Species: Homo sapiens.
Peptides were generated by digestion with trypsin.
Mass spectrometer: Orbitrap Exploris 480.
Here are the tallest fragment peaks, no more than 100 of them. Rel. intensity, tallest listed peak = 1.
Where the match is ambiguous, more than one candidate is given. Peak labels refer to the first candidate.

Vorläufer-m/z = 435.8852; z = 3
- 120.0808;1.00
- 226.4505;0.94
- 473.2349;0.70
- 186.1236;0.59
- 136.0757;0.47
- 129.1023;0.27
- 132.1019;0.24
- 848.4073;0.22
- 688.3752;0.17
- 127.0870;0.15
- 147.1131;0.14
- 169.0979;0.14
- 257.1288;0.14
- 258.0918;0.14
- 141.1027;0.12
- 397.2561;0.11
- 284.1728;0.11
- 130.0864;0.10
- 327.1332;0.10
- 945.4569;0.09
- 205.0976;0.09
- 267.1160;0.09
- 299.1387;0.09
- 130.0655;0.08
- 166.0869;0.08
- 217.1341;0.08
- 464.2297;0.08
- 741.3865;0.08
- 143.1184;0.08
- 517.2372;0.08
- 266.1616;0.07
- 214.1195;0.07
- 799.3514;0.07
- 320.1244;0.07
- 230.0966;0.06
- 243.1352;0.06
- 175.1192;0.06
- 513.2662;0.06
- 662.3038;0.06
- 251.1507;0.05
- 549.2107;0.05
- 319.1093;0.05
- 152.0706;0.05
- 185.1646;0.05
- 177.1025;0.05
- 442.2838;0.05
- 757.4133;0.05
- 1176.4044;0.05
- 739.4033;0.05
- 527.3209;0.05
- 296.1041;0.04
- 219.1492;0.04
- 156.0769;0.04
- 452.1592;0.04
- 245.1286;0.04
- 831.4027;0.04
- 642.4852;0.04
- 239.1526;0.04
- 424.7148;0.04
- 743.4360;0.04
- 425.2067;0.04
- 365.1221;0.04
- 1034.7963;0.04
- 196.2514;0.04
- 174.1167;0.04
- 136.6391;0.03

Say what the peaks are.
[(120.0808, "Imm-F"), (129.1023, "y1-18"), (130.0864, "y1-17"), (136.0757, "Imm-Y"), (147.1131, "y1"), (186.1236, "a2"), (214.1195, "b2"), (217.1341, "FP-28 internal"), (230.0966, "PC[Carbamidomethyl]-28 internal"), (245.1286, "FP internal"), (251.1507, "LH internal"), (258.0918, "PC[Carbamidomethyl] internal"), (266.1616, "y2-18"), (284.1728, "y2"), (397.2561, "y3"), (424.7148, "y6^2+"), (452.1592, "C[Carbamidomethyl]YQ internal"), (473.2349, "y7^2+"), (549.2107, "PC[Carbamidomethyl]YQ internal"), (688.3752, "y5"), (799.3514, "PC[Carbamidomethyl]YQLH internal"), (848.4073, "y6"), (945.4569, "y7")]

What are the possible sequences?
NVFPC[Carbamidomethyl]YQLHK
Assignment confidence: confident

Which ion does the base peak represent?
Ion Imm-F is the peak at m/z 120.0808: the immonium ion of phenylalanine.

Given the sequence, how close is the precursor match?
m/z calculated: 435.8851. Resulting error: +0.1 ppm.

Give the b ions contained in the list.
b2.

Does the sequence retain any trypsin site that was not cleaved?
No site was missed.